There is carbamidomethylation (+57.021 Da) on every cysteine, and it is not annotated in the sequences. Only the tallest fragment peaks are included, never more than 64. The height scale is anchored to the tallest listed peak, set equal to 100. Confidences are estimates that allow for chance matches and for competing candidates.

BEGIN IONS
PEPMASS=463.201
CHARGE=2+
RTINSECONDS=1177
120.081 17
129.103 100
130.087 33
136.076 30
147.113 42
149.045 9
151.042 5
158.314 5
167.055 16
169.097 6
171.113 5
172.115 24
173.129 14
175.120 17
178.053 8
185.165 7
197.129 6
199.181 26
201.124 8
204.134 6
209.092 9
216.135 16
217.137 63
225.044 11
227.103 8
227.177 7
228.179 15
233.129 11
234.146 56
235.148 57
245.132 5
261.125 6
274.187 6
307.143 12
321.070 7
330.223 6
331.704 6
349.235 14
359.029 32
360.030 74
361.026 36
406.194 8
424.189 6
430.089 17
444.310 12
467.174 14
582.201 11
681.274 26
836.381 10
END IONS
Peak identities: 147.113 y1; 307.143 y2; 467.174 y3; 582.201 y4; 681.274 y5; 245.132 b2; 129.103 y1-H2O; 130.087 y1-NH3; 217.137 a2
Leading candidate: MIVDCCK (confidence 0.98)
Calculated monoisotopic mass: 924.3867 Da
Matched intensity: 32%
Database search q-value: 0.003
Observed mass: 924.387 Da
Stretches of unproven order: M1-I2

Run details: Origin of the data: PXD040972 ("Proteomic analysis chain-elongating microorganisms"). Sample conditions: organism: Clostridium kluyveri-dominated enrichment culture; material: cell pellet; medium: mineral medium. For digestion, trypsin was used. The measurements used Q Exactive as the mass spectrometer and HCD for fragmentation.